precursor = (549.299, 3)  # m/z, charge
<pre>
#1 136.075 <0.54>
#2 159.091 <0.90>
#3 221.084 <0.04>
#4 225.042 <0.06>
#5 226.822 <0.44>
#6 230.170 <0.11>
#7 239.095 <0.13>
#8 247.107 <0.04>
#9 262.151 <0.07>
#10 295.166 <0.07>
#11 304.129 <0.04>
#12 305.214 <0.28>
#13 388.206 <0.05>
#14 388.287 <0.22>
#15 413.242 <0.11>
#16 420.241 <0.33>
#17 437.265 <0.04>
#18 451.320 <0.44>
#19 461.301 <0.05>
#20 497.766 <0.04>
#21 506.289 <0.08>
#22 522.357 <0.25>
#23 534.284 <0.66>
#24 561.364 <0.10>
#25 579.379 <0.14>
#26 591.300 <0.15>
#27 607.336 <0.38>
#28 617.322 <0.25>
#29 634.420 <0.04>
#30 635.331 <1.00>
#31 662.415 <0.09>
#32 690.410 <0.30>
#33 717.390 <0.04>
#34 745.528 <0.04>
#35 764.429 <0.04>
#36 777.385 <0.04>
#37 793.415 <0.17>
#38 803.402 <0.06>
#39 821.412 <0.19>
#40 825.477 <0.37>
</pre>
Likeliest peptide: (tmtpro)-DNTWYT(-h2o)GAK(tmtpro) (prob. 0.90)
Modified residues: a TMTpro tag on the N-terminus, dehydration on T6 and a TMTpro tag on K9
Share of listed intensity explained: 76%
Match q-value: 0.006
Order not shown by the fragments: none
Assignments: 136.075: imm. Y | 159.091: imm. W | 247.107: internal YT(-h2o) | 304.129: internal YT(-h2o)G | 305.214: cleaved tag | 413.242: y(5)^2 | 420.241: b(1) | 451.320: y(1) | 497.766: y(6)-NH3^2 | 522.357: y(2) | 534.284: b(2) | 561.364: y(3)-H2O | 579.379: y(3) | 607.336: a(3) | 617.322: b(3)-H2O | 635.331: b(3) | 662.415: y(4) | 793.415: a(4) | 803.402: b(4)-H2O | 821.412: b(4) | 825.477: y(5)

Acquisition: The protease here was trypsin. Mass spectrometer: Orbitrap Fusion Lumos.